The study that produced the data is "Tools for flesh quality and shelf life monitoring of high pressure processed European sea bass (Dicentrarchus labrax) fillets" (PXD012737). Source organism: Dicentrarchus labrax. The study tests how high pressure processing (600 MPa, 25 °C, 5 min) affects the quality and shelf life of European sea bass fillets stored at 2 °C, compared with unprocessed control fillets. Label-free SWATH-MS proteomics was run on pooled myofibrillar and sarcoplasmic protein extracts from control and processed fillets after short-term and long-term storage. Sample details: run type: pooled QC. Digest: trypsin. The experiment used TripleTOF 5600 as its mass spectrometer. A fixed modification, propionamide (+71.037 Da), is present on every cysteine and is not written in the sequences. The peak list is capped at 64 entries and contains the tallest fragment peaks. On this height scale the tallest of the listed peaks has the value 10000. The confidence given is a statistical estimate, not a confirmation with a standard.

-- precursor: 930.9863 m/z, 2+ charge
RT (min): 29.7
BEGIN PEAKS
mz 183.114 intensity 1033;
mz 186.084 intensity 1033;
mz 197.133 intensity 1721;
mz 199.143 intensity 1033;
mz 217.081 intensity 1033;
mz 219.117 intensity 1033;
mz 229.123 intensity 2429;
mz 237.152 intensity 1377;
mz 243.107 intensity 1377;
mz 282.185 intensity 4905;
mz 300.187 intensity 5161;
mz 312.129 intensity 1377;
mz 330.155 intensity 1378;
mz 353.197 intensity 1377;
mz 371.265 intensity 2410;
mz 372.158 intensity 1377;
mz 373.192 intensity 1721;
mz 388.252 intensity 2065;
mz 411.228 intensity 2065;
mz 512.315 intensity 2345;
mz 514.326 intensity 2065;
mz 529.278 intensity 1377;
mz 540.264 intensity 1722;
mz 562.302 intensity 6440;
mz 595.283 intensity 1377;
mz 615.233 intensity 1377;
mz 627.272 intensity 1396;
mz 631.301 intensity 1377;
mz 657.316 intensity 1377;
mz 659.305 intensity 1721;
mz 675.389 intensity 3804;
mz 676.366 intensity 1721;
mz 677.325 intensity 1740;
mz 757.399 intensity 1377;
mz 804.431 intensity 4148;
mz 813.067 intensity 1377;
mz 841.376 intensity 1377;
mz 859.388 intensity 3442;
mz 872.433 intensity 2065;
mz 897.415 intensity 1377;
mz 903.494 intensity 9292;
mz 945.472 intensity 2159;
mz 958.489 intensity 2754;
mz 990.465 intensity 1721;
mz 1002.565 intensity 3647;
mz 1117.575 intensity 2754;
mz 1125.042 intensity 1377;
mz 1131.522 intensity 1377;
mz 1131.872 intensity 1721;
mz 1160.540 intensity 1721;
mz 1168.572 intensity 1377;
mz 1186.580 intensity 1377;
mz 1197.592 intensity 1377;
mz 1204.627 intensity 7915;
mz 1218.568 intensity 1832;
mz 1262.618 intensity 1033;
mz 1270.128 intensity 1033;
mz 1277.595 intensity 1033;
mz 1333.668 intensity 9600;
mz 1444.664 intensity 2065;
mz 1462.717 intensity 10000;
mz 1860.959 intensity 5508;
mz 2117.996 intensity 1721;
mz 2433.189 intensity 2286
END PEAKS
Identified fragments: [(1462.717, "y13+"), (1333.668, "y12+"), (903.494, "y8+"), (1204.627, "y11+"), (562.302, "y5+"), (1860.959, "precursor+"), (300.187, "b3+"), (282.185, "b3-H2O+"), (804.431, "y7+"), (675.389, "y6+"), (1002.565, "y9+"), (859.388, "b8+"), (958.489, "b9+"), (1117.575, "y10+"), (388.252, "y4+"), (872.433, "y16-H2O++"), (1168.572, "b11-H2O+"), (1186.580, "b11+"), (183.114, "b2-H2O+"), (199.143, "internal VV"), (217.081, "internal ES")]
Plausible peptides: {"VTVVEESDVVEICGALK": "firm, 99%"}
Precursor mass error: +1.6 ppm | Matched intensity: 57% | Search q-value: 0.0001 | Neutral mass: 1859.958 Da